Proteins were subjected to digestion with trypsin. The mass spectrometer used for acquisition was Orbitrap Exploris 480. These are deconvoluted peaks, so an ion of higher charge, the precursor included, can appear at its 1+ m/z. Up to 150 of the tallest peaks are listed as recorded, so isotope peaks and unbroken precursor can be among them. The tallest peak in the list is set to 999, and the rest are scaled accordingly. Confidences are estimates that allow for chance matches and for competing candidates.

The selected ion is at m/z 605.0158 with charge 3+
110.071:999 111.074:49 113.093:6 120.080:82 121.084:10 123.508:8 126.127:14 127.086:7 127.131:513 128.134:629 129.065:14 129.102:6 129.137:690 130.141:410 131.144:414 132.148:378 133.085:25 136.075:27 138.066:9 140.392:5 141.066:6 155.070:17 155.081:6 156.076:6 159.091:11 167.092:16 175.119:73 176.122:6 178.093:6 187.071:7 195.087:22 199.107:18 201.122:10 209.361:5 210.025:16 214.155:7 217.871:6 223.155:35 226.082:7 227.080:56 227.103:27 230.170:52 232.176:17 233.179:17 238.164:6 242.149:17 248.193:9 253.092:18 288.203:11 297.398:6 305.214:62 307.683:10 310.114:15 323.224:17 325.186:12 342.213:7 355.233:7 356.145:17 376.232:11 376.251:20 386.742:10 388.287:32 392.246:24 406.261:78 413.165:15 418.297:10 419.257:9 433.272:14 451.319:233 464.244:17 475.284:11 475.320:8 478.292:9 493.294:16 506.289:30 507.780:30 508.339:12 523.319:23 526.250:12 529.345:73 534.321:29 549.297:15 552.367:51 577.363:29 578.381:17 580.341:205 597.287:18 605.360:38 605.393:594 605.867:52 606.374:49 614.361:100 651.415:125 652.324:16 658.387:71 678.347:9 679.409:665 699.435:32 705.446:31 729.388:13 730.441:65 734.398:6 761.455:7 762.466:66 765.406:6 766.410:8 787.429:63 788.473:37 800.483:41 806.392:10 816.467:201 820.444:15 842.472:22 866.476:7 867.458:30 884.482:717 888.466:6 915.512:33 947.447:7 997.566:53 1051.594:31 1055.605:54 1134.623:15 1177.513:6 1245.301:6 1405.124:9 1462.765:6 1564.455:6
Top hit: (+304.21)-AFGVHIPEEGLALR - 0.99
PTMs: a TMTpro tag on the N-terminus
Calculated monoisotopic mass: 1812.0219 Da
Intensity explained: 73%
Termini: one end was not made by the enzyme
Stretches of unproven order: G10-A12
Matched peaks:
110.071  Imm-H
111.074  Imm-H 13C
120.080  Imm-F
121.084  Imm-F 13C
126.127  reporter
127.131  reporter
128.134  reporter
129.137  reporter
130.141  reporter
131.144  reporter
132.148  reporter
175.119  y1
176.122  y1 13C
187.071  EG internal
199.107  PE-CO internal
227.103  PE internal
242.149  GLA internal
288.203  y2
305.214  intact tag
342.213  y3-NH3
355.233  GLAL internal
356.145  PEE internal
376.251  b1
413.165  PEEG internal
523.319  b2
526.250  PEEGL internal
529.345  y5
580.341  b3
597.287  PEEGLA internal
651.415  a4
658.387  y6
679.409  b4
787.429  y7
788.473  a5
816.467  b5
866.476  y8-H2O
867.458  y8-NH3
884.482  y8
997.566  y9
1134.623  y10